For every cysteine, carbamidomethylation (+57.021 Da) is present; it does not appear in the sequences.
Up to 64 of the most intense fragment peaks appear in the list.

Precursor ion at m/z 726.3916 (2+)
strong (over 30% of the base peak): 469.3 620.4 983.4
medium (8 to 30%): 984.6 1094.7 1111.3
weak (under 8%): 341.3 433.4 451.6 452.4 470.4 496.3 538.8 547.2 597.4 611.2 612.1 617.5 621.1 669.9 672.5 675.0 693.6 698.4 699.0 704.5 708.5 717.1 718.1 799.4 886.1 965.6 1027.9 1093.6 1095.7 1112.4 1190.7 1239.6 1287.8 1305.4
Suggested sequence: IVKQPSTTTAYDK
P(correct): 99%
Not ruled out: -
Modifications: none | Molecular formula: C64H106N16O22 | Precursor mass error: +1.3 ppm | Backbone bonds with an ion: 5 of 12 | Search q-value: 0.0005 | Observed mass: 1450.769 Da | Order not fixed by the main ion series: P5-Y11, D12-K13
Peaks accounted for: b4 = 469.3, b4 iso1 = 470.4, y10-H2O^2+ = 547.2, y11^2+ = 620.4, y12^2+ = 669.9, y9-H2O = 965.6, y9 = 983.4, y9 iso1 = 984.6, y10-H2O = 1093.6, y10-NH3 = 1094.7, y10-NH3 iso1 = 1095.7, y10 = 1111.3, y10 iso1 = 1112.4, b11 = 1190.7, y11 = 1239.6

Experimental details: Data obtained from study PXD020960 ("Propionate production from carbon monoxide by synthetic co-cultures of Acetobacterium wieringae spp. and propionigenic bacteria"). Organisms in this study: Acetobacterium wieringae and Anaerotignum neopropionicum DSM 3847. Conditions of this sample: strain: Acetobacterium wieringae strain JM + Anaerotignum neopropionicum DSM 3847; material: cell pellet; treatment: carbon monoxide with 20 mM acetate; medium: basal medium with 1 mM formate, 0.1 g/L yeast extract, 20 mM acetate, CO/N2/CO2 (50:30:20) headspace; time: day 15; extract: SDS lysate, in-gel trypsin digest; fraction: gel slice 3. Protease: trypsin. The measurements used LTQ Orbitrap as the mass spectrometer and CID for fragmentation. Expect fragment mass errors of up to 0.5 m/z.